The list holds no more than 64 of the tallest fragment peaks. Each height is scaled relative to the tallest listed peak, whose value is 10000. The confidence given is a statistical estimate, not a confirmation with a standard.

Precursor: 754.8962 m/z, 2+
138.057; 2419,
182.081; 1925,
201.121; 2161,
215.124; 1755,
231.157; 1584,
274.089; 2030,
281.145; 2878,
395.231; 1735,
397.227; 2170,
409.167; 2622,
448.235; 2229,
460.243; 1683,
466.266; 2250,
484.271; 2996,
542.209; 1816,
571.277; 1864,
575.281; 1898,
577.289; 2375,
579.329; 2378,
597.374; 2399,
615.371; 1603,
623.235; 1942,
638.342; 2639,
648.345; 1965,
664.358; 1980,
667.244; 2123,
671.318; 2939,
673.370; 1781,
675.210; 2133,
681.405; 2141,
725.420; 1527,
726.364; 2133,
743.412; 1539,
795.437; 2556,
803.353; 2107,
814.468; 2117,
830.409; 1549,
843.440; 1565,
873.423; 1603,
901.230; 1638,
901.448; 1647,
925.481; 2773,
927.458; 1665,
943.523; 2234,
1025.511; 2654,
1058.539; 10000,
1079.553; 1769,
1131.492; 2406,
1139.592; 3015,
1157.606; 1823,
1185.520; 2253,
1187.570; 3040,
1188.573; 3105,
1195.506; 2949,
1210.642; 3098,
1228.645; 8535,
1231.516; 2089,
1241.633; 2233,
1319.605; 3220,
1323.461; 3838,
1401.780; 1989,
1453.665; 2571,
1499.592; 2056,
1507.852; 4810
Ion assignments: y1 = 182.08; b6 = 615.37; b7-H2O = 725.42; b8 = 814.47; b10 = 1058.54; b11-H2O = 1139.59; b11 = 1157.61; b12-H2O = 1210.64; b12 = 1228.65
Top hit: LTISSLQAEDVAVY
Posterior probability: 99%
PTMs: none; Matched intensity: 21%; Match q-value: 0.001; Organism: Homo sapiens; Order taken from the database: L1-L6, Q7-A8, E9-D10

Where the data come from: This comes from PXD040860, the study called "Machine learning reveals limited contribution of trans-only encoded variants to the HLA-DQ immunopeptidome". Taxon: Homo sapiens. Sample conditions: run type: fraction series; strain: IHW09052; material: HLA-homozygous B lymphoblastoid cells; medium: RPMI with 15% fetal bovine serum and sodium pyruvate; extract: HLA-DQ-bound peptides (SPVL3 antibody affinity eluate); fraction: RP-HPLC fraction 23. Which protease was used? None; the peptides were measured undigested. Recorded on TripleTOF 5600.